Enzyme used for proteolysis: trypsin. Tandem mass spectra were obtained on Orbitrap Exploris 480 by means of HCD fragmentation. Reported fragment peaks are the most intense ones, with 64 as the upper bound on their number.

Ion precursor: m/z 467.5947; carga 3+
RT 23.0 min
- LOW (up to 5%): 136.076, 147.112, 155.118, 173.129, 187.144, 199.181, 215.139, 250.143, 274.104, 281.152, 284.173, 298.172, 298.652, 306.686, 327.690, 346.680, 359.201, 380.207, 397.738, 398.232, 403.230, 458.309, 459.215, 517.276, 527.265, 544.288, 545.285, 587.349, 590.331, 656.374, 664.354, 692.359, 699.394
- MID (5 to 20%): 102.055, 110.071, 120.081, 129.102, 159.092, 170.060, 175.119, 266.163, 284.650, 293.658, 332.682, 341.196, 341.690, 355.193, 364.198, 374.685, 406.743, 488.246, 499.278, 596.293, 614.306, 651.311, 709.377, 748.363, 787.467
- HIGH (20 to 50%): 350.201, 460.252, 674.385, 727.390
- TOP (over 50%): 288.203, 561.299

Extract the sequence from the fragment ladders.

A precursor at m/z 467.5947 with charge 3+ means a neutral mass of 1399.762 Da.

y series from the C-terminal end, starting value H2O + H+ (19.018):
y1 175.119: +156.101 = R
y2 288.203: +113.084 = L/I
y3 403.230: +115.027 = D
y4 460.252: +57.022 = G
y5 561.299: +101.047 = T
y6 674.385: +113.086 = L/I
y7 787.467: +113.082 = L/I
Going from the last y ion to the whole peptide (MH+): 613.30 = residues not identified by this step

With a proton (1.007) as the starting point, the b ladder from the N-terminus reads:
b2 266.163: +265.156 = possibly H + K
b3 380.207: +114.044 = N
b5 614.306: +234.099 = possibly A + Y, or F + S, or H + P
b6 727.390: +113.084 = L/I

So far the sequence reads (265.156 Da)N(234.099 Da)LLTGDLR, with masses in place of the unread parts. I and L are not distinguished.

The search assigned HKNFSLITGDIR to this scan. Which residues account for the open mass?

Gap 265.156 -> HK (265.154)
Gap 234.099 -> FS (234.100)
Calculated mass 1399.757 Da; observed 1399.762 Da.

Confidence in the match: 99%
Fragment assignments: 110.071: imm(H), 120.081: imm(F), 175.119: y1, 187.144: internal-IT-CO, 215.139: internal-IT, 266.163: b2, 274.104: internal-TGD, 281.152: y5(2+), 288.203: y2, 298.652: b5-H2O(2+), 341.196: y9(3+), 355.193: b6-H2O(2+), 364.198: b6(2+), 380.207: b3, 403.230: y3, 460.252: y4, 561.299: y5, 596.293: b5-H2O, 614.306: b5, 656.374: y6-H2O, 674.385: y6, 699.394: a6, 709.377: b6-H2O, 727.390: b6, 787.467: y7
Probably co-isolated: WPYESPR (2+), giving 359.201: y3, 488.246: y4, 651.311: y5, 748.363: y6